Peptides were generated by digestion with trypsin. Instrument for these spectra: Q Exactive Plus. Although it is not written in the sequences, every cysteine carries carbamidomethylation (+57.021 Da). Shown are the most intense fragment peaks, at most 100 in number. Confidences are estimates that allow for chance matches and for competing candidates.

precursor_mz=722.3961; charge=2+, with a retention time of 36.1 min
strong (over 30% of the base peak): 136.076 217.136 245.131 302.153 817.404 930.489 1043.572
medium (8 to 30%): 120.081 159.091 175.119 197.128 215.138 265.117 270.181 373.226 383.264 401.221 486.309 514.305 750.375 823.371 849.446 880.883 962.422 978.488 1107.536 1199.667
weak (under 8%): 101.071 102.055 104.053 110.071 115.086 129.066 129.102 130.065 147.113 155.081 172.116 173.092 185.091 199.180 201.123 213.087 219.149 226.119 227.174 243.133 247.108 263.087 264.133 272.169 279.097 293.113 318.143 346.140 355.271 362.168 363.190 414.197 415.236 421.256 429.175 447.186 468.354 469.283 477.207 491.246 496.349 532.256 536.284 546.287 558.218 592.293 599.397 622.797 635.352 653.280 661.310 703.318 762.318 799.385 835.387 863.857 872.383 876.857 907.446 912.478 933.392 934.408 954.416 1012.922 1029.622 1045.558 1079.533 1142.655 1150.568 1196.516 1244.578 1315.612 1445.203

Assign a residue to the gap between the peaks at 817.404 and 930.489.
The residue mass of leucine or isoleucine (L/I) is 113.084, which matches the gap of 113.085.

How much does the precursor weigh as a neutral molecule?
The calculation (m/z − 1.00728) × 2 returns 1442.778 Da.

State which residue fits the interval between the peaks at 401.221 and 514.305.
The match is leucine or isoleucine (L/I): gap 113.084, residue mass 113.084.

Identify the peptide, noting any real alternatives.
{"MLGVILPQTQSEK": "confident, 99%"}

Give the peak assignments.
817.404: y7
930.489: y8
1043.572: y9
217.136: a2
302.153: b3
245.131: b2
373.226: a4
1199.667: y11
401.221: b4
270.181: internal-LGV
514.305: b5
383.264: internal-LGVI
486.309: a5
104.053: imm M
592.293: y5
129.102: y1-H2O
147.113: y1
491.246: y4
102.055: imm E
227.174: internal-IL
199.180: internal-IL-CO
912.478: y8-H2O
363.190: y3
226.119: internal-PQ
703.318: y6-NH3
101.071: imm Q

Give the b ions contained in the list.
b2, b3, b4 and b5.

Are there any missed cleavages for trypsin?
Missed cleavages: none.

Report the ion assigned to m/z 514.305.
mz=514.305; ion=b5; description=the first 5 residues (MLGVI), charge 1+

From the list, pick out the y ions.
y1, y3, y4, y5, y7, y8, y9 and y11.